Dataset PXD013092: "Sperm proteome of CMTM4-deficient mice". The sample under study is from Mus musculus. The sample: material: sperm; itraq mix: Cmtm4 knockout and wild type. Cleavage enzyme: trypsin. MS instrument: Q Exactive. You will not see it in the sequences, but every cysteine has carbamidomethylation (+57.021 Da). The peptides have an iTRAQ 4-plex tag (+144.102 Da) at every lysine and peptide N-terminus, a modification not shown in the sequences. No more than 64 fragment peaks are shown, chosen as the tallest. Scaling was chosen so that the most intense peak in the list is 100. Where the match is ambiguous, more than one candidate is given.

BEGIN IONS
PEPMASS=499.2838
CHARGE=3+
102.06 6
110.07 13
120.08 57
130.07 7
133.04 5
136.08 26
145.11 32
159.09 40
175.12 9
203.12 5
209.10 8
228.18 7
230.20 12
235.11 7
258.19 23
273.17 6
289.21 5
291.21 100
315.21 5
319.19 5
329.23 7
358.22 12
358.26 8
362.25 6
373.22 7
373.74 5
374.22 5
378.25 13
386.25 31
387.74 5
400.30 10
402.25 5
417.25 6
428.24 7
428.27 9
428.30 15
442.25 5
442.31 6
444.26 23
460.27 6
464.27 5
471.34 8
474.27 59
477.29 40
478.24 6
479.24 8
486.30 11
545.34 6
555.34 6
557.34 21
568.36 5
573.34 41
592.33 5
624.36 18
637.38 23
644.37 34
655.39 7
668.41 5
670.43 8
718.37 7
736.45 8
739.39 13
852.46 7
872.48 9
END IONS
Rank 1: ITDVALDFWK (prob. 0.99)
PTMs: only the fixed ones
Elemental formula: C66[13C]6H110N14[15N]2O18
Calculated monoisotopic mass: 1494.8326 Da
Protein's organism: Mus musculus
Precursor neutral mass: 1494.830 Da
Order not fixed by the main ion series: T2-D3
Fragment assignments:
ion	m/z
y1	291.21
b3	474.27
imm(F)	120.08
b4	573.34
imm(W)	159.09
y2	477.29
b5	644.37
whole tag	145.11
b1	258.19
y3	624.36
y4	739.39
a1	230.20
b7	872.48
y2-NH3	460.27
a4	545.34